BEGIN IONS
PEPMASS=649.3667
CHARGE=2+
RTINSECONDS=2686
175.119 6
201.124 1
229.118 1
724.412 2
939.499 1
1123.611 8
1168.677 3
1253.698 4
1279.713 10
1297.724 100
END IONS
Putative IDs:
  EVINTPRVVDR (confidence 0.90)
Mods: none
Formula: C55H96N18O18
Mass error: +3.0 ppm
Share of listed intensity explained: 90%
Bonds covered: 3 of 10
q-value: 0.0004
Taxon: Homo sapiens
Neutral mass: 1296.719 Da
Order not fixed by the main ion series: I3-D10
Assignments:
175.119: y1
201.124: a2
229.118: b2
724.412: y6-17
939.499: y8-17
1123.611: b10
1168.677: y10
1297.724: precursor

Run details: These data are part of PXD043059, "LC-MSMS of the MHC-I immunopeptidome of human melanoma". Species of origin: Homo sapiens. The sample: extract: MHC class I immunoprecipitated peptides. Sample preparation did not include digestion with a protease. The mass spectrometer was orbitrap.